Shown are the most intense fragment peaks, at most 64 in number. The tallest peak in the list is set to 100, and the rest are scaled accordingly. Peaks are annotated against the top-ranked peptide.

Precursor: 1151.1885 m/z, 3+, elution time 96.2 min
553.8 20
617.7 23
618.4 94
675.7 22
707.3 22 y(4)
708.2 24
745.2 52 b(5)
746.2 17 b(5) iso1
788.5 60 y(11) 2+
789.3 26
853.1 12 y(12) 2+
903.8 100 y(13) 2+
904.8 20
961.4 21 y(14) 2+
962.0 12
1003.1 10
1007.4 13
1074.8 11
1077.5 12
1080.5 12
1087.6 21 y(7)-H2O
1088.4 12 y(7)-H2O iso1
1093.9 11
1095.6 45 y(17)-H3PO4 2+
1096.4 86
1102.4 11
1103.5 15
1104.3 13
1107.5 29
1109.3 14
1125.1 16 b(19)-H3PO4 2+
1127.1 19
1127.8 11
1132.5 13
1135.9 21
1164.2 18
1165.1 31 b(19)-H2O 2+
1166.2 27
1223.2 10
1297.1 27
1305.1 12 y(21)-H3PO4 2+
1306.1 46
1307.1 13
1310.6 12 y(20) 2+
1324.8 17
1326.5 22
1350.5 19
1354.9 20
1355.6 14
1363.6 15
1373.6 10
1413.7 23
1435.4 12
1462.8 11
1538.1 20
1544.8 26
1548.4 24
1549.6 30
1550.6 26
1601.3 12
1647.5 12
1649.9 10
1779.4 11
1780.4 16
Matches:
1. [TMT6plex]-AISEDSGC[Carbamidomethyl]DS[Phospho]VTDTEPEDERELPFSK[TMT6plex], probability 0.45
2. [TMT6plex]-AISEDSGC[Carbamidomethyl]DSVT[Phospho]DTEPEDERELPFSK[TMT6plex], probability 0.35
Precursor neutral mass: 3450.544 Da

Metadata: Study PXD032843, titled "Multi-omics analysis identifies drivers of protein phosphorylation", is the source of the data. The sample is from Mus musculus. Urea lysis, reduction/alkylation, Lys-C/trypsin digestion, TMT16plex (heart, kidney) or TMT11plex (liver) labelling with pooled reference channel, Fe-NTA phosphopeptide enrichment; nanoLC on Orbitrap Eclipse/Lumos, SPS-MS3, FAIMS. Sample conditions: strain: Collaborative Cross strains (mixed in multiplex); material: liver; treatment: fasted 6 hours; extract: Fe-NTA phosphopeptide enrichment; multiplexed samples: male and female mice of 58 Collaborative Cross strains plus pooled reference. Digested with trypsin. Precursor fragmentation: CID. Fragment tolerance: 0.5 m/z.